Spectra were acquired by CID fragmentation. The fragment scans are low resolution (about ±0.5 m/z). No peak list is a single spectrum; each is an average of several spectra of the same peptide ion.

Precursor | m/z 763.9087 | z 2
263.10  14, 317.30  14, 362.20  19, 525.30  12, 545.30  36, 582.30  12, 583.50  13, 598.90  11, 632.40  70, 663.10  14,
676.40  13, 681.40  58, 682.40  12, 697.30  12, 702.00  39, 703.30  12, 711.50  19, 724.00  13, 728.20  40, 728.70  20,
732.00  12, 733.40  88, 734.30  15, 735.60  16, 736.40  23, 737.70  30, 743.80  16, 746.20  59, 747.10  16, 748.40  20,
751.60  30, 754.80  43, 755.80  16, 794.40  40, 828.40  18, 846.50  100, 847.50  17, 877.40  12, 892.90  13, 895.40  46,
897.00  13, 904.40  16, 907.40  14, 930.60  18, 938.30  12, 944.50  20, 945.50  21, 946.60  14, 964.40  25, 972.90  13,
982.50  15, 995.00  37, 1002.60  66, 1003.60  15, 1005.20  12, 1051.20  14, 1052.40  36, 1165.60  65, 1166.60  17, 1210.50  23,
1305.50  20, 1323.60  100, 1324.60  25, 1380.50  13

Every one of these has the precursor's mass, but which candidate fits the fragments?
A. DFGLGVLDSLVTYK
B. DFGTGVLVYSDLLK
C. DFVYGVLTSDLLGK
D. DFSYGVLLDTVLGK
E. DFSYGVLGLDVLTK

C (DFVYGVLTSDLLGK). The counts of b and y ions that match are 6 for A, 4 for B, 20 for C, 7 for D and 4 for E.

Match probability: 99%
Assigned peaks:
317.30: y3
545.30: y5
632.40: y6
733.40: y7
846.50: y8
945.50: y9
1002.60: y10
1165.60: y11
583.50: y11++
263.10: b2
362.20: b3
525.30: b4
582.30: b5
681.40: b6
794.40: b7
895.40: b8
982.50: b9
1210.50: b11
1323.60: b12
877.40: b8-H2O
964.40: b9-H2O
754.80: prec-H2O++
682.40: b6 M+1
734.30: y7 M+1
847.50: y8 M+1
946.60: y9 M+1
1003.60: y10 M+1
1166.60: y11 M+1
1324.60: b12 M+1